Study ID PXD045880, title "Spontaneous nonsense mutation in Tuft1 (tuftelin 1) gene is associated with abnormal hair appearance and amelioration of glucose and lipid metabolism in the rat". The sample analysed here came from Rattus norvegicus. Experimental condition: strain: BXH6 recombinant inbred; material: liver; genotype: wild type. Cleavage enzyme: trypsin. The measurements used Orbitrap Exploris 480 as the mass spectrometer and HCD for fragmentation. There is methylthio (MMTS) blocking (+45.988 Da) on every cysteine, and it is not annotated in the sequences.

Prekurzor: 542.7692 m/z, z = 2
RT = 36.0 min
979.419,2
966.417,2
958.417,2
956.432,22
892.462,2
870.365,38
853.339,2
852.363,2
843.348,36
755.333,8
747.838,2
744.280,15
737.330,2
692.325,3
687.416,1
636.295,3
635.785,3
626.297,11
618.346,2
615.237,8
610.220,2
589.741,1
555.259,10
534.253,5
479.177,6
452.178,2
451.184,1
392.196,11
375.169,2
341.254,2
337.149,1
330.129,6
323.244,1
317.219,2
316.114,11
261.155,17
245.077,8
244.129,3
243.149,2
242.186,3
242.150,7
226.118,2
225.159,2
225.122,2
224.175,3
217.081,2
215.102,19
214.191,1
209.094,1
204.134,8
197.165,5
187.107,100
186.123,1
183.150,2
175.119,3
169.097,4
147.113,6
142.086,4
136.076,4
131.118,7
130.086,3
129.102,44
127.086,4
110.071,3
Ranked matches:
#1 KLVEYCQR (99%)
Elemental formula: C46H77N13O13S2; Calculated mass: 1083.5205 Da; Backbone bonds with an ion: 6 of 7; Order not shown by the fragments: C6-Q7
Fragment assignments: 136.076 (imm. Y), 175.119 (y1), 214.191 (a2), 224.175 (b2-H2O), 225.159 (b2-NH3), 242.186 (b2), 323.244 (b3-H2O), 341.254 (b3), 452.178 (y3), 534.253 (precursor-NH3(2+)), 615.237 (y4), 744.280 (y5), 843.348 (y6), 956.432 (y7)